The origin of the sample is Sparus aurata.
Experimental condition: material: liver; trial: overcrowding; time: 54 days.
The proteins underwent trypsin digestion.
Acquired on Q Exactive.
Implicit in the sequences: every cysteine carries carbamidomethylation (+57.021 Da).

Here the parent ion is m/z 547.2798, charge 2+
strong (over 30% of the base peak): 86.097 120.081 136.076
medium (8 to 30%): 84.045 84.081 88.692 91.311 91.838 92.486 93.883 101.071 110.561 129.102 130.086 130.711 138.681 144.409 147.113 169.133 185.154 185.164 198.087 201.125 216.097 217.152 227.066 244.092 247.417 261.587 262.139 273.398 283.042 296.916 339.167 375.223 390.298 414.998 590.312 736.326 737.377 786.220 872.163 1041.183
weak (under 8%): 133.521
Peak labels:
147.113  y1
262.139  y2
375.223  y3
590.312  y5
737.377  y6
244.092  b2
129.102  y1-H2O
130.086  y1-NH3
227.066  b2-NH3
339.167  b3-H2O
101.071  a1
216.097  a2
84.045  imm Q-NH3
84.081  imm K-NH3
86.097  imm L/I
120.081  imm F
Top candidate: QDLFSQLDK, probability 99%
Mods: none | Molecular formula: C48H76N12O17 | Calculated mass: 1092.5451 Da | Cleavages seen: 6 of 8 | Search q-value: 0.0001 | Source protein: 3-hydroxyacyl-CoA dehydrogenase (HADH, A0A671WSK9) | Protein positions: 123-131